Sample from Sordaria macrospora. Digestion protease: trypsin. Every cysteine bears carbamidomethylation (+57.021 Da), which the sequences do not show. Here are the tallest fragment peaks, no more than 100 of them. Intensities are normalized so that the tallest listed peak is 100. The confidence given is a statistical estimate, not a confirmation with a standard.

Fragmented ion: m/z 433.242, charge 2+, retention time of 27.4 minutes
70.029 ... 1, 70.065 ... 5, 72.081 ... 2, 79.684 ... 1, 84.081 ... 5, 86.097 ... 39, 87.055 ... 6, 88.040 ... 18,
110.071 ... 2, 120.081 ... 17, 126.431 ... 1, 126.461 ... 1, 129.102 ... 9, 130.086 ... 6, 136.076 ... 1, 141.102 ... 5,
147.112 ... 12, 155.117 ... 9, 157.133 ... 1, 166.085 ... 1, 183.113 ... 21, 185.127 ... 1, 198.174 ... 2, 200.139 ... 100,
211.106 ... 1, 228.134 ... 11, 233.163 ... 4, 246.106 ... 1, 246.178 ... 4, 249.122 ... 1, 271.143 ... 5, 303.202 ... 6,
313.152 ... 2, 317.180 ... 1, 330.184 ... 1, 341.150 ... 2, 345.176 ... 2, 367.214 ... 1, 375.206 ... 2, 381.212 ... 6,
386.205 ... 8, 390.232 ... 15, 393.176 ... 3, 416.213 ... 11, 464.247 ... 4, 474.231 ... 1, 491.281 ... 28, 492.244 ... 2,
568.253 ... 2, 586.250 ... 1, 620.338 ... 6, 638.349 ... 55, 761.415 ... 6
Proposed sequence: NLFTSGVK (high)
Modifications: none; Chemical formula: C39H64N10O12; Theoretical neutral mass: 864.4705 Da; Explained intensity: 73%; Bonds covered: 6 of 7; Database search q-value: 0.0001; Species: Sordaria macrospora; Precursor neutral mass: 864.469 Da; Order not shown by the fragments: N1-L2
Peaks accounted for:
72.08  immonium V
84.08  immonium K-NH3
86.10  immonium L/I
87.06  a1
120.08  immonium F
129.10  y1-H2O
130.09  y1-NH3
147.11  y1
200.14  a2
211.11  b2-NH3
228.13  b2
246.11  internal TSG
246.18  y2
249.12  internal FT
303.20  y3
345.18  internal TSGV
367.21  y7-H2O^2+
375.21  b3
390.23  y4
393.18  internal FTSG
491.28  y5
620.34  y6-H2O
638.35  y6